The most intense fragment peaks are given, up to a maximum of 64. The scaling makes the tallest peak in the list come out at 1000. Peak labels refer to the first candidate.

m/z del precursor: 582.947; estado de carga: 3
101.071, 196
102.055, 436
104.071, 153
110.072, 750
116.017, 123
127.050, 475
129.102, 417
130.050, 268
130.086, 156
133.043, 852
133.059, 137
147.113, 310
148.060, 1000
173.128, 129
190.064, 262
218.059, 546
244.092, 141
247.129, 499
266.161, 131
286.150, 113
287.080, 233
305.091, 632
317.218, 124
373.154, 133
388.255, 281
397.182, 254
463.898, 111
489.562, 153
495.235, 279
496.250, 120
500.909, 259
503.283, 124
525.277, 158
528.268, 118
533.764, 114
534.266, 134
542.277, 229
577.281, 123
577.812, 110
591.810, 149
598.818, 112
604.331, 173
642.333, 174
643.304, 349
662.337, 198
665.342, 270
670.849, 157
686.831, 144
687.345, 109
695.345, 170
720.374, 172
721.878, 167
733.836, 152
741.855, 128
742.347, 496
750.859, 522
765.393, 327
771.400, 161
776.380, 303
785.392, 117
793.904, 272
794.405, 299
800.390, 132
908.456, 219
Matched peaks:
101.071 → Q immonium
102.055 → E immonium
110.072 → H immonium
130.050 → y1-H2O
133.043 → a1
148.060 → y1
190.064 → a2
218.059 → b2
247.129 → y2
266.161 → int HK
287.080 → b3-H2O
305.091 → b3
397.182 → int PGGGQ
496.250 → int PGGGQV
643.304 → y7
665.342 → y13++
686.831 → b14++
721.878 → y14++
741.855 → b15-H2O++
742.347 → b15-NH3++
750.859 → b15++
765.393 → y15++
771.400 → y8
785.392 → y16-NH3++
793.904 → y16++
794.405 → y16++ isotope
800.390 → b16++
908.456 → y9
Best hit: C(+57.02)GSLGNIHHKPGGGQVE - 99%
PTMs: carbamidomethylation on C1
Theoretical neutral mass: 1745.8268 Da
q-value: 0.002
Protein match: Microtubule-associated protein tau (MAPT, P10636)
Location: 639-655
Peptide ends: one end was not made by the enzyme
Order not shown by the fragments: G5-H8, P11-G14

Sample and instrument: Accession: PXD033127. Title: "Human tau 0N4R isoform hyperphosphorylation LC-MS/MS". The biological source of the sample is Homo sapiens. Recorded for this sample: material: recombinant tau 0N4R protein; genotype: wild type tau; treatment: PKA then SAPK4 phosphorylation. The protease here was trypsin. MS/MS acquired on Q Exactive.